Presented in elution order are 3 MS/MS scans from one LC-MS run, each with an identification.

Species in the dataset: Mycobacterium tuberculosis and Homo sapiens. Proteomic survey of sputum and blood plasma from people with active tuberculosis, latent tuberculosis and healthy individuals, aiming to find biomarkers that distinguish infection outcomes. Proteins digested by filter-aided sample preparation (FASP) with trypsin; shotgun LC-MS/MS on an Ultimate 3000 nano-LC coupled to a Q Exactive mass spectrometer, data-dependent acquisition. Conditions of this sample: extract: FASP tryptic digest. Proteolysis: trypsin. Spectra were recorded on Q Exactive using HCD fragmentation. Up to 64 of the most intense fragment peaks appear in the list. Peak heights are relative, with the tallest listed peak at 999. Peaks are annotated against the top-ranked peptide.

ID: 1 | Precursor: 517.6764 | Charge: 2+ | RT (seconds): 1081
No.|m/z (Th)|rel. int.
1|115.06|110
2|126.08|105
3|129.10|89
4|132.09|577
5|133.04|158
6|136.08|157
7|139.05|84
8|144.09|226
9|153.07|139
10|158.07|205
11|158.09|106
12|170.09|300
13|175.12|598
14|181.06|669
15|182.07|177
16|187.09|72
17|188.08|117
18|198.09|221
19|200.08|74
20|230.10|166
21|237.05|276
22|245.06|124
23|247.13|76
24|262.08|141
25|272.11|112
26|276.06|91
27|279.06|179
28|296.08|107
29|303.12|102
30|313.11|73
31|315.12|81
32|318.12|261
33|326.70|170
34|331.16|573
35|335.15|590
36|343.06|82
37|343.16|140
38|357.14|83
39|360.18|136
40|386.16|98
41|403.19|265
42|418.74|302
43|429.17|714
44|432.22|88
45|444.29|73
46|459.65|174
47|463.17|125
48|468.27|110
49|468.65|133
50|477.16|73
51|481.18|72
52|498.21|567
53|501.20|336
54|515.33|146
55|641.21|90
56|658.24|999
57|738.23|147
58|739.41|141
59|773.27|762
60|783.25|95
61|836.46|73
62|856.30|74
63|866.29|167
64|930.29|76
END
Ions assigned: 175.12 is y1 +R, 335.15 is y2 +C[Carbamidomethyl], 498.21 is y3 +Y, 658.24 is y4 +C[Carbamidomethyl], 773.27 is y5 +D, 262.08 is b2 +NM[Oxidation], 158.09 is y1-NH3, 318.12 is y2-NH3, 481.18 is y3-NH3, 641.21 is y4-NH3, 198.09 is b2-CH4SO, 245.06 is b2-NH3, 313.11 is b3-CH4SO, 133.04 is immonium C(cam), 136.08 is immonium Y
Candidate: NM[Oxidation]DC[Carbamidomethyl]YC[Carbamidomethyl]R
Posterior probability: 0.99

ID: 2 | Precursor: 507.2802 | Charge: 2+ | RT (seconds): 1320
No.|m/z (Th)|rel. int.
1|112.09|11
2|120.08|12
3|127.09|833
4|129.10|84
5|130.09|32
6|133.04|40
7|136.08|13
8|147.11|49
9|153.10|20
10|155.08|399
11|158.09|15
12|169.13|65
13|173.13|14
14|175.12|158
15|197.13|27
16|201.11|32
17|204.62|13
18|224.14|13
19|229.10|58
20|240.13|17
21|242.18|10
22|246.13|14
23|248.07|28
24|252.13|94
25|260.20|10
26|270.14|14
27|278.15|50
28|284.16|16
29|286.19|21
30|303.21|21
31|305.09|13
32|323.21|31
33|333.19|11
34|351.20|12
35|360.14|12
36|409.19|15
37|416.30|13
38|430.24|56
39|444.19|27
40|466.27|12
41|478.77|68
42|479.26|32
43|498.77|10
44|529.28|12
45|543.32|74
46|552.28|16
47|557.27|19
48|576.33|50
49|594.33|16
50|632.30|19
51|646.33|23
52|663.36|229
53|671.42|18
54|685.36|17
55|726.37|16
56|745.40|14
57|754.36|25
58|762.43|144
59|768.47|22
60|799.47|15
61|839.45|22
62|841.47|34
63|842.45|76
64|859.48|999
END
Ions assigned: 175.12 is y1 +R, 303.21 is y2 +K, 416.30 is y3 +I, 576.33 is y4 +C[Carbamidomethyl], 663.36 is y5 +S, 762.43 is y6 +V, 859.48 is y7 +P, 430.24 is y7(2+), 478.77 is y8(2+) +P, 155.08 is b2 +GP, 252.13 is b3 +P, 351.20 is b4 +V, 158.09 is y1-NH3, 286.19 is y2-NH3, 646.33 is y5-NH3, 745.40 is y6-NH3, 841.47 is y7-H2O, 842.45 is y7-NH3, 333.19 is b4-H2O, 127.09 is a2, 224.14 is a3, 323.21 is a4, 498.77 is parent-NH3(2+), 169.13 is internal PV-CO, 197.13 is internal PV, 242.18 is internal IK, 248.07 is internal SC[Carbamidomethyl], 284.16 is internal PVS, 444.19 is internal PVSC[Carbamidomethyl], 557.27 is internal PVSC[Carbamidomethyl]I, 112.09 is immonium R-NH3, 133.04 is immonium C(cam)
Candidate: GPPVSC[Carbamidomethyl]IKR
Posterior probability: 0.99

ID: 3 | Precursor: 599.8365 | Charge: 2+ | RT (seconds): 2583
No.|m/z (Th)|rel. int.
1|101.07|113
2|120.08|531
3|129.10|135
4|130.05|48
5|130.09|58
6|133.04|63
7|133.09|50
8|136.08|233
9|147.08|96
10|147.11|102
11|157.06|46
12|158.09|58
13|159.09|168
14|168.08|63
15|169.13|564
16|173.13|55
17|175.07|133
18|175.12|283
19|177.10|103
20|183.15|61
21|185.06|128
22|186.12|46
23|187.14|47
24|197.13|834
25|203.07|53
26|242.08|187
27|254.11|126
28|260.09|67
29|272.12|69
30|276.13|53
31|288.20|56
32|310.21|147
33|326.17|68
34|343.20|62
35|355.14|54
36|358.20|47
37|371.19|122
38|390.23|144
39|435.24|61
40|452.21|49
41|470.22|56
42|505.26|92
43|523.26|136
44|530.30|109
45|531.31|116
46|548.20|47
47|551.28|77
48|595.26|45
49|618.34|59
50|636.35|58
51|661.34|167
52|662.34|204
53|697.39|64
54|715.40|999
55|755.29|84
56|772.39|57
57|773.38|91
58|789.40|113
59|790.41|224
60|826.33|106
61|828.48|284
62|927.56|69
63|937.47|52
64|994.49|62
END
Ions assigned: 147.11 is y1 +K, 390.23 is y4 +GSV, 505.26 is y5 +D, 618.34 is y6 +L, 715.40 is y7 +P, 358.20 is y7(2+), 828.48 is y8 +I, 927.56 is y9 +V, 175.07 is b2 +SS, 272.12 is b3 +P, 371.19 is b4 +V, 129.10 is y1-H2O, 130.09 is y1-NH3, 697.39 is y7-H2O, 157.06 is b2-H2O, 254.11 is b3-H2O, 147.08 is a2, 310.21 is internal PVI, 326.17 is internal PLD, 470.22 is internal PLDGS
Candidate: SSPVIPLDGSVK
Posterior probability: 0.99
Likely interfering peptide: DSGFQMNQLR [z=2] - 175.12 is y1, 203.07 is b2, 260.09 is b3, 288.20 is y2, 530.30 is y4, 661.34 is y5, 789.40 is y6